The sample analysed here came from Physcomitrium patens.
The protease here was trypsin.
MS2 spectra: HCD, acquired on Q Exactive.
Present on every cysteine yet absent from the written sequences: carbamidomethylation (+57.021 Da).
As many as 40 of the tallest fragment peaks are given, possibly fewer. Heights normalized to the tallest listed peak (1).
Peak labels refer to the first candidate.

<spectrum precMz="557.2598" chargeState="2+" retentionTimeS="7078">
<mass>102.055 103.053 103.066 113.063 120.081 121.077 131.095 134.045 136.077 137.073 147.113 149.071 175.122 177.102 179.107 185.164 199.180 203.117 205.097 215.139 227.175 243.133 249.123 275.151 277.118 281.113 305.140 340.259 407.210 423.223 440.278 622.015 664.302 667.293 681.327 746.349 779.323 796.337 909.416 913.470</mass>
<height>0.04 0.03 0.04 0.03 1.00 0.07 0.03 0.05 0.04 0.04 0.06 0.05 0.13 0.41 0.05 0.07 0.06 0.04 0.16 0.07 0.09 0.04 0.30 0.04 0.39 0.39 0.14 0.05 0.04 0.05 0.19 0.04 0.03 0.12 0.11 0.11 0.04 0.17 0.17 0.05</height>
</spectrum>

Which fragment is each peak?
* 120.081 = immonium F
* 177.102 = a2
* 277.118 = int. FE
* 249.123 = int. FE-CO
* 796.337 = y6
* 909.416 = y7
* 205.097 = b2
* 667.293 = y5
* 215.139 = int. IE-CO
* 147.113 = y1
* 423.223 = y3
* 102.055 = immonium E
* 243.133 = int. IE

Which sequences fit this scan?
{"GFIEEDFEK": "98%"}

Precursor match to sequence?
Against the calculated m/z of 557.2586, the error is +2.2 ppm.

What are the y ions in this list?
y1, y3, y5, y6 and y7.

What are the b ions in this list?
b2.

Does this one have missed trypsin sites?
Count: 0.